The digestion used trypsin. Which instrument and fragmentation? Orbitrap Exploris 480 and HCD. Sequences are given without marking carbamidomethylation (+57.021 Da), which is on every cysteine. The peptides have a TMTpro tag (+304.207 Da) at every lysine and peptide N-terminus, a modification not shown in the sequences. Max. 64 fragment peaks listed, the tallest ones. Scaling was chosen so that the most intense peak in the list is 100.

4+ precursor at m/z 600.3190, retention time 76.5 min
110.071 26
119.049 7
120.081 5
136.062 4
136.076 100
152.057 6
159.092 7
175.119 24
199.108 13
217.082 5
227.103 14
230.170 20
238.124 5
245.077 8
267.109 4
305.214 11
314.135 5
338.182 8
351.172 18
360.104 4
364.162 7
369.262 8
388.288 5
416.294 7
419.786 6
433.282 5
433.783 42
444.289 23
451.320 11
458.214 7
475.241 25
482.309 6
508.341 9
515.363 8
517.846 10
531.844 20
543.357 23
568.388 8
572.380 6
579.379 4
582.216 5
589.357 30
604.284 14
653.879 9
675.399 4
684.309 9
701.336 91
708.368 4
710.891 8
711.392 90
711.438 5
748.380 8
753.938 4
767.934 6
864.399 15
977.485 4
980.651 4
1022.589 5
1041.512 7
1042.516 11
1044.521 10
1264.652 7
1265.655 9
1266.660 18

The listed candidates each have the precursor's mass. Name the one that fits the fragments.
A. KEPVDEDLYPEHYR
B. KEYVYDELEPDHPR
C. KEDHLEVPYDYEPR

Option A.

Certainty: very strong
Peak labels: 175.119 = y1; 338.182 = y2; 475.241 = y3; 238.124 = y3^2; 604.284 = y4; 701.336 = y5; 351.172 = y5^2; 864.399 = y6; 977.485 = y7; 369.262 = b1^2; 433.783 = b2^2; 482.309 = b3^2; 531.844 = b4^2; 589.357 = b5^2; 653.879 = b6^2; 711.392 = b7^2; 767.934 = b8^2; 458.214 = y3-NH3; 684.309 = y5-NH3; 199.108 = EP-CO internal; 217.082 = DE-CO internal; 227.103 = EP internal; 245.077 = DE internal; 267.109 = EH internal; 360.104 = DED internal; 364.162 = PEH internal; 110.071 = imm(H); 136.076 = imm(Y); 305.214 = whole tag